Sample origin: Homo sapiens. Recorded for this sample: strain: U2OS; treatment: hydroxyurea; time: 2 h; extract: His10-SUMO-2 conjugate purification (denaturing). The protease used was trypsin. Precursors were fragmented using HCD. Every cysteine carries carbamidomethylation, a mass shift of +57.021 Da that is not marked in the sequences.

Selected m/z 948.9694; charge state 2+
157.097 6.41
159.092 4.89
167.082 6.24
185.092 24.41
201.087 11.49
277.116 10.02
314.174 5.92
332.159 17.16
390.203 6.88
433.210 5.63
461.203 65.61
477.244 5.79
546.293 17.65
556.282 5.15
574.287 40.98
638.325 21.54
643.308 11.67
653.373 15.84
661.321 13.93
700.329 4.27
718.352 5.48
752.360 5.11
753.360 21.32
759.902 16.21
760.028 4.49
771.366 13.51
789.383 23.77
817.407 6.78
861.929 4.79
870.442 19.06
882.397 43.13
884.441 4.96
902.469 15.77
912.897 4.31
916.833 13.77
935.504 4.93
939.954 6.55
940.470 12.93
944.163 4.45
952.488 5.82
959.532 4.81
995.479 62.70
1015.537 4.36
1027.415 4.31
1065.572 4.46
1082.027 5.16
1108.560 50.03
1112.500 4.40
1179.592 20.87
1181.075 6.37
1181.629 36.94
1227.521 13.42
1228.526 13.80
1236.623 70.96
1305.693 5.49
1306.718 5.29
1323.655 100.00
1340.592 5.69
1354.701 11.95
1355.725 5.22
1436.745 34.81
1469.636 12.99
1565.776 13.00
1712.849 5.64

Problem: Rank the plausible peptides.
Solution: PSFELSGALLEDTNTFR [very strong, 99%]

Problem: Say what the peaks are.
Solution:
a2	157.10
b2-H2O	167.08
b2	185.09
int. FE	277.12
b3	332.16
int. FEL	390.20
a4	433.21
b4	461.20
a5	546.29
b5-H2O	556.28
b5	574.29
y5	638.33
b6-H2O	643.31
b6	661.32
b7-H2O	700.33
b7	718.35
y6	753.36
b8-H2O	771.37
b8	789.38
y7	882.40
b9-H2O	884.44
b9	902.47
precursor-H2O++	939.95
precursor-NH3++	940.47
y8	995.48
b10	1015.54
y9	1108.56
y10	1179.59
y11	1236.62
y12	1323.66
y13	1436.75
y14	1565.78
y15	1712.85